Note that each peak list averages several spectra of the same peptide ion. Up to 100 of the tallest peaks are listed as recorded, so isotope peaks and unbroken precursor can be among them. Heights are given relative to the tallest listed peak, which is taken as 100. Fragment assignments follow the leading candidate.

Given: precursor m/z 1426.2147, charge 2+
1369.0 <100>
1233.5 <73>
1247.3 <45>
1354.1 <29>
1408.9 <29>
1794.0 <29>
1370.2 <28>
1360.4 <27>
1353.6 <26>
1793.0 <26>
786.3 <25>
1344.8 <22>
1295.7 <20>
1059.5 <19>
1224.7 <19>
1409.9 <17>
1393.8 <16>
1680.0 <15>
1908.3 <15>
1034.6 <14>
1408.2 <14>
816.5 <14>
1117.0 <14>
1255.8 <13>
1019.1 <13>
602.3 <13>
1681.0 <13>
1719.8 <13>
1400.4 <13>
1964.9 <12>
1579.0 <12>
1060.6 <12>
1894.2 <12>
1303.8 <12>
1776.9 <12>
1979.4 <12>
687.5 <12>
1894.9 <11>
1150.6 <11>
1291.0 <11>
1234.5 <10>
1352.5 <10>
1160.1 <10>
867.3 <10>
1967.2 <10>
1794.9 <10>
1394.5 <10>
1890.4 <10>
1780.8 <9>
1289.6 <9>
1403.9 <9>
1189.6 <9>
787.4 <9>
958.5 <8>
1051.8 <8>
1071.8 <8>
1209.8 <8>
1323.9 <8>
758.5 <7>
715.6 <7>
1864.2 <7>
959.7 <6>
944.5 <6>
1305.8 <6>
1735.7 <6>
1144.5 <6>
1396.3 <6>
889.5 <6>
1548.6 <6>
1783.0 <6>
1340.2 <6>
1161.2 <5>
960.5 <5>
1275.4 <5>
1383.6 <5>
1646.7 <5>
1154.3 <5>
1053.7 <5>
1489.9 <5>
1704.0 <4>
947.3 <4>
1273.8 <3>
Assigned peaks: 602.3 y(6), 715.6 y(7), 816.5 y(8), 958.5 y(10), 1071.8 y(11), 1393.8 y(14), 1579.0 y(16), 1680.0 y(17), 1793.0 y(18), 1233.5 y(24)++, 1340.2 y(26)++, 1369.0 y(27)++, 786.3 b(7), 944.5 b(9), 1059.5 b(10), 1780.8 b(17), 1964.9 b(19), 1189.6 b(24)++, 1247.3 b(25)++, 1303.8 b(26)++, 1053.7 y(11)-H2O, 1305.8 y(13)-NH3, 758.5 a(7), 1144.5 a(11), 787.4 b(7) M+1, 1060.6 b(10) M+1, 1681.0 y(17) M+1, 1794.0 y(18) M+1
Putative peptide: DGVDYHVSADLTGQANHLAATIGADIVK (99%)
Formula: C123H195N35O43; From protein: Fructose-bisphosphate aldolase class 1 (fbaB, P0A991); Position in protein: 210-237; Protein's organism: Escherichia coli; Residues the ladder does not order: V3-D4, Y5-V7, S8-A9, G13-Q14, A15-H17, G23-A24, V27-K28

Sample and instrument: Biological source: Escherichia coli. For these spectra the fragmentation method was CID. MS2 resolution: low (0.5 m/z tolerance).